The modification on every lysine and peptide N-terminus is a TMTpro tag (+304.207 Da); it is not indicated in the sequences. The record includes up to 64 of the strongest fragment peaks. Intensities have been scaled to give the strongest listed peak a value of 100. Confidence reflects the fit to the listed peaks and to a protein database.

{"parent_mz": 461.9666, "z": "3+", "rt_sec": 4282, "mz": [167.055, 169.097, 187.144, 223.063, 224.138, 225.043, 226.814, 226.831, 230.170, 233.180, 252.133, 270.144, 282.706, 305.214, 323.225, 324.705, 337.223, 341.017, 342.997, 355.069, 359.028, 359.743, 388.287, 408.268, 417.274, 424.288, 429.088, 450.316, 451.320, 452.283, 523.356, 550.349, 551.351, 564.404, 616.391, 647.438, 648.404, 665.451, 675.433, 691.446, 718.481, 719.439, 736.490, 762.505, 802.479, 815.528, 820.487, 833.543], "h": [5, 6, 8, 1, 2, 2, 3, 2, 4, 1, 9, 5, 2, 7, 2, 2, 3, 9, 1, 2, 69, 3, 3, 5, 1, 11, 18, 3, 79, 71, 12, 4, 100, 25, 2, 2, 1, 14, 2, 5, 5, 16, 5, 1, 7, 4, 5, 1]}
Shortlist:
#1 FVPATLK - very strong, 99%
Elemental formula: C54[13C]14H112N10[15N]4O15
Calculated mass: 1382.8783 Da
Intensity explained: 73%
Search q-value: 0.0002
Annotated peaks: y1 +K (451.320); y2 +L (564.404); y2 2+ (282.706); y3 +T (665.451); y4 +A (736.490); y5 +P (833.543); y5 2+ (417.274); b1 +F (452.283); b2 +V (551.351); b3 +P (648.404); b4 +A (719.439); b5 +T (820.487); y3-H2O (647.438); y4-H2O (718.481); y4-H2O 2+ (359.743); y5-H2O (815.528); y5-H2O 2+ (408.268); b5-H2O (802.479); a1 (424.288); a2 (523.356); a4 (691.446); internal PA (169.097); internal PAT-H2O (252.133); internal PAT (270.144); cleaved tag (305.214)

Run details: Proteolysis was carried out with trypsin. The instrument in this experiment was Orbitrap Fusion Lumos.